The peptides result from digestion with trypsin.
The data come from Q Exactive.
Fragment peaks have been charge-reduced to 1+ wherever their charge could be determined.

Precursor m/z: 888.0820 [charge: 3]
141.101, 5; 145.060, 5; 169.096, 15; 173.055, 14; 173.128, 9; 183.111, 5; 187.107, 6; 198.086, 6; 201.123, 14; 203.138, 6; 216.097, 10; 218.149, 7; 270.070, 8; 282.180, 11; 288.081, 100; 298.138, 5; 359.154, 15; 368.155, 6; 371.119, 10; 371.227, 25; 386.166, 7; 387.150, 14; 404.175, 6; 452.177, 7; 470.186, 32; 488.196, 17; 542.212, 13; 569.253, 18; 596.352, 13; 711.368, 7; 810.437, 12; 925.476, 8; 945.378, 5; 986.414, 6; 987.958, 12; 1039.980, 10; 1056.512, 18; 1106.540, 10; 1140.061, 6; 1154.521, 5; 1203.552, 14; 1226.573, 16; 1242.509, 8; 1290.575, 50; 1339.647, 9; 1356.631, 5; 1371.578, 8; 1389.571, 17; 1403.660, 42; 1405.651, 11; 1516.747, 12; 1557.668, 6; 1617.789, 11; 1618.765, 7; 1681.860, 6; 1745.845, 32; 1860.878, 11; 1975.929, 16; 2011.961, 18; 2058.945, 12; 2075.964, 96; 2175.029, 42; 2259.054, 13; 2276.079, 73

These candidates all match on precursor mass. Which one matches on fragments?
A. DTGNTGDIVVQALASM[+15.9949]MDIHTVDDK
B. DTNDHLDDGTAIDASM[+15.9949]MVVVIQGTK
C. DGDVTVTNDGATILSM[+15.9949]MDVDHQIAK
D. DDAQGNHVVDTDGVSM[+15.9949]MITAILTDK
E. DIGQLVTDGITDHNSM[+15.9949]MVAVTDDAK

Candidate C.

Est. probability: 0.90
Next best: DGDVTVTNDGATILSMM[+15.9949]DVDHQIAK (0.10)
Annotated peaks for the leading candidate:
a2+: 145.060
b2+: 173.055
TN-H2O internal: 198.086
y2-NH3+: 201.123
TN internal: 216.097
y2+: 218.149
b3-H2O+: 270.070
b3+: 288.081
a4+: 359.154
b4+: 387.150
b5-H2O+: 470.186
b5+: 488.196
b6-H2O+: 569.253
y5+: 596.352
y6+: 711.368
y7+: 810.437
y8+: 925.476
y18++: 987.958
y9+: 1056.512
y10+: 1203.552
y11-CH4SO+: 1226.573
y11+: 1290.575
y12+: 1403.660
y13+: 1516.747
y14+: 1617.789
y16+: 1745.845
y17+: 1860.878
y19-CH4SO+: 2011.961
y19-NH3+: 2058.945
y19+: 2075.964
y20+: 2175.029
y21-NH3+: 2259.054
y21+: 2276.079